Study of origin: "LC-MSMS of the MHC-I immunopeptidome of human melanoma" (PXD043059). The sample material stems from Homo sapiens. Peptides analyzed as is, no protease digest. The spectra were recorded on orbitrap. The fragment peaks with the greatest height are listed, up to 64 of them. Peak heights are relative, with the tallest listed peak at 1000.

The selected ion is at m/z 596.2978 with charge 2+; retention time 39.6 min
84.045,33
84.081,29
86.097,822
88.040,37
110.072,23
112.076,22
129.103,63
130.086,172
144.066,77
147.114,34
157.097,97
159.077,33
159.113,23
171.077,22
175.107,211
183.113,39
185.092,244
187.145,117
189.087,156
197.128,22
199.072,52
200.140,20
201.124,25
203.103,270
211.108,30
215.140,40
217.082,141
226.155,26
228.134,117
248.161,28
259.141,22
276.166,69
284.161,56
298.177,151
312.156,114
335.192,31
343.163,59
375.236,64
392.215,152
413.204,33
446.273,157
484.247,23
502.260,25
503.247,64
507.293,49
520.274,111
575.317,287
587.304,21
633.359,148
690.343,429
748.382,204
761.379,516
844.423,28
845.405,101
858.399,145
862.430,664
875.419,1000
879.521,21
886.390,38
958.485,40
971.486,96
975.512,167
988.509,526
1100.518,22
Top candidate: DTINDLQGSTK - 99%
Monoisotopic mass: 1190.5779 Da | Cleavages seen: 9 of 10 | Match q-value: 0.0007 | Protein: Germinal-center associated nuclear protein (MCM3AP, O60318) | Position in protein: 1539-1549 | Residues the ladder does not order: D1-T2
Annotation:
mz,ion
84.05,imm Q-NH3
84.08,imm K-NH3
86.10,imm L/I
88.04,a1
129.10,y1-H2O
130.09,y1-NH3
147.11,y1
189.09,a2
199.07,b2-H2O
217.08,b2
248.16,y2
312.16,b3-H2O
335.19,y3
343.16,int(IND)
392.22,y4
502.26,y5-H2O
503.25,y5-NH3
520.27,y5
633.36,y6
748.38,y7
844.42,y8-H2O
845.41,y8-NH3
862.43,y8
958.49,y9-NH3
975.51,y9